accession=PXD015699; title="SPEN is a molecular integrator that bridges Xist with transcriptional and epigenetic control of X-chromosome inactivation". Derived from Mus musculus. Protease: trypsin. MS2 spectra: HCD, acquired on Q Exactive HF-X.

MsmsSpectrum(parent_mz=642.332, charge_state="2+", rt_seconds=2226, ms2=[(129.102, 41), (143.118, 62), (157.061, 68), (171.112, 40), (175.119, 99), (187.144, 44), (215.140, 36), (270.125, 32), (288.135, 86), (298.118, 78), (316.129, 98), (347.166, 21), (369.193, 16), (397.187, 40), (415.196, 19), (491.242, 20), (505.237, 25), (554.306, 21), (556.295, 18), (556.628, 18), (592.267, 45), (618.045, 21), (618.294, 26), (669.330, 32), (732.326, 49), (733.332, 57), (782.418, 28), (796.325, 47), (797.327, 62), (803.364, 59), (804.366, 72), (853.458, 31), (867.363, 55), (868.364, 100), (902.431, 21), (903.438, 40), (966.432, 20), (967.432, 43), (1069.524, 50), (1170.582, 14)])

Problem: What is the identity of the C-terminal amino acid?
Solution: Arginine, symbol R.

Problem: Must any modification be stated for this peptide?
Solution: No.

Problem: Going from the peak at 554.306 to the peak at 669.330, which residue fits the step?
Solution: Gap: 115.024 | Match: aspartate (D) | Residue mass: 115.027

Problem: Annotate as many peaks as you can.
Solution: 175.119 y_1 +R, 554.306 y_4 +ELH, 669.330 y_5 +D, 782.418 y_6 +I, 853.458 y_7 +A, 1069.524 y_9 +SE, 1170.582 y_10 +T, 215.140 b_2 +IT, 187.144 a_2

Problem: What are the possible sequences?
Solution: ITSEAIDELHR
Match confidence: 99%

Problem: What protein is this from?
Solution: Transcription termination factor 2 (Ttf2, Q5NC05), residues 514 to 524.